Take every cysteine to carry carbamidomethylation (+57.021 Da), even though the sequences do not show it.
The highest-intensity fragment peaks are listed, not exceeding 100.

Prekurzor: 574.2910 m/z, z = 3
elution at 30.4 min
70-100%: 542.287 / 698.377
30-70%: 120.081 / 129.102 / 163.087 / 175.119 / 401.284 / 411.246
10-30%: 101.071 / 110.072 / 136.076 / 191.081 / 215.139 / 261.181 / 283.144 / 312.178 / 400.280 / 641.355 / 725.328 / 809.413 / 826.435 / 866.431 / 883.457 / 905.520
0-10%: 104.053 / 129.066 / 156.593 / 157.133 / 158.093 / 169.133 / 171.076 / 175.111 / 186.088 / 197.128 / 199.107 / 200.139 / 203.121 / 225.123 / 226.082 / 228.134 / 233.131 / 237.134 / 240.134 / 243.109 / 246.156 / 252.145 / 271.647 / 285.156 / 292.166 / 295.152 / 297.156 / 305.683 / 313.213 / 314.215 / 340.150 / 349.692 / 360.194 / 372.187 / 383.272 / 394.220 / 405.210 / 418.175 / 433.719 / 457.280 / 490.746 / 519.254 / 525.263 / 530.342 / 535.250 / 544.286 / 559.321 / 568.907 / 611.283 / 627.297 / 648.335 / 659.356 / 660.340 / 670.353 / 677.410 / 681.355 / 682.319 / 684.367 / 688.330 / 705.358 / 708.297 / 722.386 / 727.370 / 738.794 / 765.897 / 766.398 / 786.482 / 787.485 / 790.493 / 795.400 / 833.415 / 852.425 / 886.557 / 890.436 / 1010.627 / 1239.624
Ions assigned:
* 101.071 = imm Q
* 104.053 = imm M
* 110.072 = imm H
* 120.081 = imm F
* 136.076 = imm Y
* 156.593 = y2^2+
* 158.093 = y1-NH3
* 163.087 = a1
* 175.119 = y1
* 186.088 = internal GQ
* 191.081 = b1
* 200.139 = internal NL-CO
* 228.134 = internal NL
* 237.134 = internal VH
* 243.109 = internal GQG
* 271.647 = y4^2+
* 285.156 = internal NLG
* 292.166 = internal YK
* 295.152 = y2-NH3
* 312.178 = y2
* 349.692 = y6^2+
* 372.187 = internal KEN
* 394.220 = y3-NH3
* 405.210 = y7-NH3^2+
* 411.246 = y3
* 433.719 = y8-NH3^2+
* 525.263 = y4-NH3
* 535.250 = internal YKEN
* 542.287 = y4
* 611.283 = b4
* 641.355 = y5
* 681.355 = y6-NH3
* 684.367 = y12^2+
* 698.377 = y6
* 708.297 = b5-NH3
* 725.328 = b5
* 765.897 = y13^2+
* 809.413 = y7-NH3
* 826.435 = y7
* 866.431 = y8-NH3
* 883.457 = y8
* 1239.624 = y11
Peptide call: (+43.01)-FYKENLGQGVMVHR (confidence 90%)
Mods: carbamylation on the N-terminus | Formula: C76H117N23O21S | Calculated mass: 1719.8515 Da | Source protein: Epoxide hydrolase 1 (Ephx1, Q9D379) | Residues: 373-386 | Species: Mus musculus | Neutral mass: 1719.851 Da

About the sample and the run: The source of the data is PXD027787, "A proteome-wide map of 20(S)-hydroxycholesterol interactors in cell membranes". Origin (species): Mus musculus. Sample details: strain: NIH3T3; material: cell lysate; extract: biotinylated 20(S)-hydroxycholesterol probe pulldown. Protease used: trypsin. The method of fragmentation was HCD.